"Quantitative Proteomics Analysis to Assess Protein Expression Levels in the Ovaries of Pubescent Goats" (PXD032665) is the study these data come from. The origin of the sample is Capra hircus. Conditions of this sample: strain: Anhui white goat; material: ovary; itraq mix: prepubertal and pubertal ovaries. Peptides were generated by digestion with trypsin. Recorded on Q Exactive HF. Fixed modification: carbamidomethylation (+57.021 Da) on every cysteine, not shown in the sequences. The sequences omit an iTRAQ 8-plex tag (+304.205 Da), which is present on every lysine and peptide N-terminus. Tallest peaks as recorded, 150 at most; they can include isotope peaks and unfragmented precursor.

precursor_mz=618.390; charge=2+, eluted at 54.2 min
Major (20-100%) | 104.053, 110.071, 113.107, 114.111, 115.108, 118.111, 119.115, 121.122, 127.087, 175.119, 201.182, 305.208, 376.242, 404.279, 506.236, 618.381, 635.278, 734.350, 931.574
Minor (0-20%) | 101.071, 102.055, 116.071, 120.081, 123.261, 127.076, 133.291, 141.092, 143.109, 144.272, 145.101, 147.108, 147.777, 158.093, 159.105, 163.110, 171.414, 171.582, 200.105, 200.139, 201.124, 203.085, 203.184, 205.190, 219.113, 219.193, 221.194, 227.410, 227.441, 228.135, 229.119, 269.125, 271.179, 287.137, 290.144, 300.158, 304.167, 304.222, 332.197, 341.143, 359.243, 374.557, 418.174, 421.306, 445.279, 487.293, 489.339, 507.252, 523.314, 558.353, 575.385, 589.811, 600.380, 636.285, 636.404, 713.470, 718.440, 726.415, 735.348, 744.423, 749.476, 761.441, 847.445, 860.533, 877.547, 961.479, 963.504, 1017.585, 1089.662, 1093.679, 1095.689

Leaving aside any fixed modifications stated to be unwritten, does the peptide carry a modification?
No.

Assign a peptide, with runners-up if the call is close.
{"AFLLQALR": 0.95}

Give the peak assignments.
101.071 imm(Q)
113.107 reporter
114.111 reporter
115.108 reporter
118.111 reporter
119.115 reporter
121.122 reporter
158.093 y1-NH3
175.119 y1
271.179 y2-NH3
359.243 y3
376.242 b1
487.293 y4
523.314 b2
600.380 y5
636.404 b3
713.470 y6
749.476 b4
860.533 y7
877.547 b5
931.574 b6-NH3